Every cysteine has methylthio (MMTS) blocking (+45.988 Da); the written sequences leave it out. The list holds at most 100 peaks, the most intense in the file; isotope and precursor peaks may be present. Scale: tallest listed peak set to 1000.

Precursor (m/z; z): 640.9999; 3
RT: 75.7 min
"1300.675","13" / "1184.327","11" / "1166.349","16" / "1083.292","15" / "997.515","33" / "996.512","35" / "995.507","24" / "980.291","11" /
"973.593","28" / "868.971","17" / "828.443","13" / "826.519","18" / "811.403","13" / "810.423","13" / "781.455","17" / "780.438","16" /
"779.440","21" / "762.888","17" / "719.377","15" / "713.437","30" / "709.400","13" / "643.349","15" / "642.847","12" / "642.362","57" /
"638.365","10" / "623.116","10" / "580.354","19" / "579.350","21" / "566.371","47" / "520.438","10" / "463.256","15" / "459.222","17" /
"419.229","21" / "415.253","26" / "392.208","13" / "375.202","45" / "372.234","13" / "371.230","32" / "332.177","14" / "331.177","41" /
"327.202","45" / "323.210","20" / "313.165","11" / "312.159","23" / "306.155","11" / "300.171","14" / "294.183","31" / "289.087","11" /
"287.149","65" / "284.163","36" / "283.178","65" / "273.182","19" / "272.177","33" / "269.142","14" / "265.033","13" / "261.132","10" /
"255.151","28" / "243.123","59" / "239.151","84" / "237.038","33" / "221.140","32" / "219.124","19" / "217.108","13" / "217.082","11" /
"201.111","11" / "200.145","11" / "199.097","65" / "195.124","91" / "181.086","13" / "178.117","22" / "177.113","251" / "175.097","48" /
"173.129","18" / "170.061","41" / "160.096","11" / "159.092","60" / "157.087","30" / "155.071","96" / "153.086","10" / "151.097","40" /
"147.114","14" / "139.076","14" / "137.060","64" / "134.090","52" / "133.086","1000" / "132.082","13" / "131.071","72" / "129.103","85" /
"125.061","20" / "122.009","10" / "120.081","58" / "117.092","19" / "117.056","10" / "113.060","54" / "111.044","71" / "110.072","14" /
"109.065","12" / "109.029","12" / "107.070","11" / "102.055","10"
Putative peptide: WLVSHGFVSEAETALFK
Confidence in the match: high, 90%
Modified residues: none; Chemical formula: C91H133N21O25; Share of listed intensity explained: 11%; Bond coverage: 6 of 16; Measured neutral mass: 1919.978 Da
Peak identities: 102.055 Imm-E, 110.072 Imm-H, 120.081 Imm-F, 129.103 y1-H2O, 147.114 y1, 159.092 Imm-W, 160.096 Imm-W 13C, 272.177 a2, 294.183 y2, 300.171 b2, 579.350 y5, 779.440 y7, 780.438 y7 13C, 811.403 y15^2, 995.507 y9

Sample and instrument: Sample: Saccharomyces cerevisiae. The sample: material: mitochondria; method: Orbitrap Exploris 480, DDA positive mode. Protein cleavage by trypsin.